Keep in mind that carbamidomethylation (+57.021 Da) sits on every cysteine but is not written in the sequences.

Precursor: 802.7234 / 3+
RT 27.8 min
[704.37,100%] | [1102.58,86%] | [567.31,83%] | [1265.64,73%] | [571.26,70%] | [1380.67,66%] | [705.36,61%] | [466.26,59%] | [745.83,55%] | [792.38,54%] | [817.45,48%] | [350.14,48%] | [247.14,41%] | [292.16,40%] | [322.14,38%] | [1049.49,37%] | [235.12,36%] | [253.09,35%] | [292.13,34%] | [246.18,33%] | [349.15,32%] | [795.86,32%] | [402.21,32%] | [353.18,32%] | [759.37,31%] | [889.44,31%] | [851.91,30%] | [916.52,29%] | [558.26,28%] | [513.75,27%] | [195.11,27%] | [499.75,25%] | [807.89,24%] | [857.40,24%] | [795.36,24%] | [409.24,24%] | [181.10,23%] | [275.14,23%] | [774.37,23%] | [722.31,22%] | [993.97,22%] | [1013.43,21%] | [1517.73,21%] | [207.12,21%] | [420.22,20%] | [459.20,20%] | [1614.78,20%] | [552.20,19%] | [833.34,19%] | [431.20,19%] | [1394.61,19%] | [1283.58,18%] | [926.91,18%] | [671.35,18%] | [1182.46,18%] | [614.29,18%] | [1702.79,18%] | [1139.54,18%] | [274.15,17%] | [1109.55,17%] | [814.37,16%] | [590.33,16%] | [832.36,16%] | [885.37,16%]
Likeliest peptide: KYQGIDSPHDYGEVLHTGYVK, almost certain, 99%
Calculated mass: 2405.1652 Da | Protein match: FAD dependent oxidoreductase (Fjoh_1858, A5FIT3) | Position in protein: 121-141 | Observed mass: 2405.148 Da
Peaks accounted for:
[704.37,100%] y6 | [1102.58,86%] y10 | [567.31,83%] y5 | [1265.64,73%] y11 | [571.26,70%] b10^2 | [1380.67,66%] y12 | [705.36,61%] b6 | [466.26,59%] y4 | [745.83,55%] b13^2 | [792.38,54%] b7 | [817.45,48%] y7 | [350.14,48%] int. PHD | [247.14,41%] n/a | [292.16,40%] b2 | [322.14,38%] int. TGY | [1049.49,37%] y19-NH3^2 | [235.12,36%] int. PH | [253.09,35%] int. HD | [292.13,34%] int. YQ | [246.18,33%] y2 | [349.15,32%] int. YQG | [795.86,32%] b14^2+i | [402.21,32%] b3-H2O | [353.18,32%] b6^2 | [759.37,31%] y13^2 | [889.44,31%] b8 | [851.91,30%] b15^2 | [916.52,29%] y8 | [558.26,28%] n/a | [513.75,27%] b9^2 | [195.11,27%] n/a | [499.75,25%] n/a | [807.89,24%] y14^2 | [857.40,24%] n/a | [795.36,24%] b14^2 | [409.24,24%] y3 | [181.10,23%] n/a | [275.14,23%] b2-NH3 | [774.37,23%] b7-H2O | [722.31,22%] n/a | [993.97,22%] y18^2 | [1013.43,21%] n/a | [1517.73,21%] y13 | [207.12,21%] int. PH-CO | [420.22,20%] b3 | [459.20,20%] int. HTGY | [1614.78,20%] y14 | [552.20,19%] n/a | [833.34,19%] n/a | [431.20,19%] n/a | [1394.61,19%] n/a | [1283.58,18%] n/a | [926.91,18%] n/a | [671.35,18%] n/a | [1182.46,18%] n/a | [614.29,18%] n/a | [1702.79,18%] b15 | [1139.54,18%] y20^2 | [274.15,17%] b2-H2O | [1109.55,17%] n/a | [814.37,16%] n/a | [590.33,16%] b5 | [832.36,16%] n/a | [885.37,16%] n/a

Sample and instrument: Sample organism: Flavobacterium johnsoniae UW101. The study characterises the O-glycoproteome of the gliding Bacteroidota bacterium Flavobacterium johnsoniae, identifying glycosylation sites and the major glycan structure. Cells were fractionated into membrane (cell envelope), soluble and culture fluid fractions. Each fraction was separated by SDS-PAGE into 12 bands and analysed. The sample: strain: UW101; material: soluble fraction; extract: SDS-PAGE gel bands, trypsin digest. Proteins were cut into peptides with trypsin. What were the spectra measured on? Orbitrap Fusion Lumos.